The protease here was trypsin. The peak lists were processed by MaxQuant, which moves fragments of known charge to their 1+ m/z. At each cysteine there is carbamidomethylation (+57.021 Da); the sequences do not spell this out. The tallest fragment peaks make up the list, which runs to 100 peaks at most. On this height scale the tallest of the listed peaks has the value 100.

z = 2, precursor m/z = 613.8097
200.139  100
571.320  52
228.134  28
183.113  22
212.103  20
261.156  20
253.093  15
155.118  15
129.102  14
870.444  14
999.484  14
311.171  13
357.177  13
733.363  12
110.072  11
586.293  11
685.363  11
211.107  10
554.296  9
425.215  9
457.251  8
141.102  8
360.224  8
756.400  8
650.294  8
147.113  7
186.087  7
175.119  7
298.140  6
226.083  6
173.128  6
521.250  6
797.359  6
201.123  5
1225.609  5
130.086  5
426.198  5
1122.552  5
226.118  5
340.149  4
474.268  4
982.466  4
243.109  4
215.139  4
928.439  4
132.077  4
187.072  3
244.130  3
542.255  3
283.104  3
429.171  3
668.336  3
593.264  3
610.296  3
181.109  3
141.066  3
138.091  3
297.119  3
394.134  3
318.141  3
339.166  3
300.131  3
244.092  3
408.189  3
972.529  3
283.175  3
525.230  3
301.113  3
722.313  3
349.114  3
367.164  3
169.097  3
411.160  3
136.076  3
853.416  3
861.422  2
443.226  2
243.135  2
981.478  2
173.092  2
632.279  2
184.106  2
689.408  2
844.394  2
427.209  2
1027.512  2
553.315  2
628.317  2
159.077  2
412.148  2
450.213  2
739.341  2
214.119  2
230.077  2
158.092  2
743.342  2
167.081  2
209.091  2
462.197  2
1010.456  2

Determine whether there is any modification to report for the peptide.
No, there is none to report.

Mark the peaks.
y1 +K 147.113; y2 +N 261.156; y3 +V 360.224; y4 +N 474.268; y5 +P 571.320; y6 +N 685.363; y7 +A 756.400; y8 +N 870.444; y9 +E 999.484; b2 +NL 228.134; b3 +E 357.177; b5 +NA 542.255; y1-H2O 129.102; y1-NH3 130.086; y2-NH3 244.130; y5-NH3 554.296; y6-NH3 668.336; y8-NH3 853.416; y8-NH3^2 427.209; y9-H2O 981.478; y9-NH3 982.466; b2-NH3 211.107; b3-H2O 339.166; b3-NH3 340.149; b5-NH3 525.230; a2 200.139; internal NA-CO 158.092; internal NP-CO 184.106; internal NA 186.087; internal NP 212.103; internal NV 214.119; internal LE-CO 215.139; internal EN-H2O 226.083; internal LE 243.135; internal EN 244.092; internal NAN 300.131; internal PNV 311.171; internal NPNV 425.215; internal ENAN 429.171

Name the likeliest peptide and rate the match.
NLENANPNVNK
Chance of being right: 99%

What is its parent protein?
polynucleotide adenylyltransferase (LOC118277320, A0A9R0DFX8, Spodoptera frugiperda), residues 37 to 47 (not unique: other genes encoding it, 2).

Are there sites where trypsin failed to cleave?
No, none.

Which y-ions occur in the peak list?
y1, y2, y3, y4, y5, y6, y7, y8 and y9.